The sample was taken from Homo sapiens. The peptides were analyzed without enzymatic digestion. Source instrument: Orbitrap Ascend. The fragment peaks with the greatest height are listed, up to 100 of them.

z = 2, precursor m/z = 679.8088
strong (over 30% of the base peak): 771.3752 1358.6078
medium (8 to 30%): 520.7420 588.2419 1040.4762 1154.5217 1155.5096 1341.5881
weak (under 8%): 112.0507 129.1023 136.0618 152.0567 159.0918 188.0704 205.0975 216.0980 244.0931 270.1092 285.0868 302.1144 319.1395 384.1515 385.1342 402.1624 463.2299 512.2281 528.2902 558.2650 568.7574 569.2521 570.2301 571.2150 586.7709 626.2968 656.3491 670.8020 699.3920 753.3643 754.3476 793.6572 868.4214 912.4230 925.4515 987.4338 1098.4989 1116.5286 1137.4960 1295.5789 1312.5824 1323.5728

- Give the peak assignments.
  205.0975 [y1 +W], 319.1395 [y2 +N], 588.2419 [y5 +PGD], 987.4338 [y8 +RQD], 558.2650 [y9^2 +K], 244.0931 [b2 +NE], 528.2902 [b4 +KR], 656.3491 [b5 +Q], 771.3752 [b6 +D], 868.4214 [b7 +P], 925.4515 [b8 +G], 463.2299 [b8^2], 1040.4762 [b9 +D], 520.7420 [b9^2], 1154.5217 [b10 +N], 302.1144 [y2-NH3], 570.2301 [y5-H2O], 571.2150 [y5-NH3], 1098.4989 [y9-NH3], 753.3643 [b6-H2O], 754.3476 [b6-NH3], 512.2281 [b9-NH3^2], 1137.4960 [b10-NH3], 568.7574 [b10-H2O^2], 569.2521 [b10-NH3^2], 216.0980 [a2], 670.8020 [precursor-H2O^2], 1358.6078 [precursor], 270.1092 [int. DPG], 384.1515 [int. PGDN], 385.1342 [int. DPGD], 159.0918 [immonium W]

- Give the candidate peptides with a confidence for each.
  NEKRQDPGDNW
Match probability: 0.99

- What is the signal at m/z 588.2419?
  That's y5 at m/z 588.2419, in other words the last 5 residues (PGDNW), charge 1+.

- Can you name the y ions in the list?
  y1, y2, y5, y8 and y9.